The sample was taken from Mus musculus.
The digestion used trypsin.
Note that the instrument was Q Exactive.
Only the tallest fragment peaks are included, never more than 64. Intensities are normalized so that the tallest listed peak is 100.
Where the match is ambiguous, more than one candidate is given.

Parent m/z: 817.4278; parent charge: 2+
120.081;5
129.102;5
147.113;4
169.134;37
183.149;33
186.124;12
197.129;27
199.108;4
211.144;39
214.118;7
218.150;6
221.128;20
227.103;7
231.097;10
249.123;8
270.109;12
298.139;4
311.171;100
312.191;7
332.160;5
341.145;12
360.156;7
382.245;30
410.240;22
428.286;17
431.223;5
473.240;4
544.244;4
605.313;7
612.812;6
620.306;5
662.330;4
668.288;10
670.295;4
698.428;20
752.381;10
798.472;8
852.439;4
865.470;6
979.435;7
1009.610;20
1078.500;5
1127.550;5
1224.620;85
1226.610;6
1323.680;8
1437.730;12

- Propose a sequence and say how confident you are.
  PVNVPFDIFTEEVK
Estimated confidence: almost certain, 99%
Also possible: none

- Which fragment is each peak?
  120.081 immonium F, 129.102 y1-H2O, 147.113 y1, 169.134 a2, 186.124 internal-VN-CO, 197.129 b2, 214.118 internal-VN, 221.128 internal-FT-CO, 231.097 internal-TE, 249.123 internal-FT, 311.171 b3, 360.156 internal-PFD, 382.245 a4, 410.240 b4, 473.240 internal-PFDI, 605.313 y5, 612.812 y10^2, 620.306 internal-PFDIF, 752.381 y6, 865.470 y7, 1127.550 y9, 1224.620 y10, 1323.680 y11, 1437.730 y12

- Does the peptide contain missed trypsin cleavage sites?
  None.

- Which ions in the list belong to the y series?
  y1, y5, y6, y7, y9, y10, y11 and y12.

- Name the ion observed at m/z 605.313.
  m/z 605.313 is assigned as y5, that is, the last 5 residues (TEEVK), charge 1+.